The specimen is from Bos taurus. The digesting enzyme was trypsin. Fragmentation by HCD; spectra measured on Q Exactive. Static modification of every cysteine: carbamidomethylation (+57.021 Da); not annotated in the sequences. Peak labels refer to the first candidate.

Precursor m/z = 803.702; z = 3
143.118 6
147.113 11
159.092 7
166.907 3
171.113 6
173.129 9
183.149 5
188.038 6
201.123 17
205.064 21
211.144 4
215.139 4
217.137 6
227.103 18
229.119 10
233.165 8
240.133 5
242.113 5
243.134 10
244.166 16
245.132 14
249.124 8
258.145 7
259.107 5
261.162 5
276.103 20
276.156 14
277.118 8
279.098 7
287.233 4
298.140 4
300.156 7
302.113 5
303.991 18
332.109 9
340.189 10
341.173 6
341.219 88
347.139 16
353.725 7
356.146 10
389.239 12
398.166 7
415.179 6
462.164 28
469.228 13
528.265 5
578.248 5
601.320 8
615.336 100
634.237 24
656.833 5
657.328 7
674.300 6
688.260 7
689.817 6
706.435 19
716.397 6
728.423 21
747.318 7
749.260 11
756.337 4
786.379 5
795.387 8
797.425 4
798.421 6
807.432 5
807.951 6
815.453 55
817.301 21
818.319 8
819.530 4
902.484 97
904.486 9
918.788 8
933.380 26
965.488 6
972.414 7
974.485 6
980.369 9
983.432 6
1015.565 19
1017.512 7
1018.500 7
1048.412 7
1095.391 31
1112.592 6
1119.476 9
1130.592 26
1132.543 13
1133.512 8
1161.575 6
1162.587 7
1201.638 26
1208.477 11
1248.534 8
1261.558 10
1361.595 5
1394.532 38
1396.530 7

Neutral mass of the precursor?
2408.084 Da, where the mass equals 3 times (m/z − 1.00728).

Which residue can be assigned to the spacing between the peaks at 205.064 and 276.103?
It works out to 71.039, which fits alanine (A) (residue mass 71.037).

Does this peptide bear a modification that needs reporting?
Affirmative: oxidation on M2.

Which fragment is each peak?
{"147.11": "y1", "173.13": "int LS-CO", "183.15": "int LP-CO", "201.12": "int LS", "205.06": "b2", "211.14": "int LP", "215.14": "int EI-CO", "227.10": "int PE", "229.12": "int DL", "243.13": "int EI", "258.15": "y2-H2O", "276.10": "b3", "276.16": "y2", "279.10": "int YD", "300.16": "int DLA", "340.19": "int LPE", "347.14": "b4", "356.15": "int PEE", "389.24": "y3", "398.17": "b5-CH4SO", "462.16": "b5", "469.23": "int PEIE", "601.32": "y11^2", "615.34": "y5", "634.24": "int PEEYD", "688.26": "b7", "728.42": "y6", "747.32": "int PEEYDL", "798.42": "y7-NH3", "815.45": "y7", "817.30": "b8", "902.48": "y8", "974.49": "y17^2", "980.37": "b9", "1015.57": "y9", "1095.39": "b10", "1112.59": "y10-H2O", "1130.59": "y10", "1201.64": "y11", "1208.48": "b11", "1394.53": "b13"}

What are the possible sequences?
GM(+15.99)AADPEEYDLADLSSLPEIEK
ID confidence: high

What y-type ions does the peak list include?
y1, y2, y3, y5, y6, y7, y8, y9, y10, y11 and y17.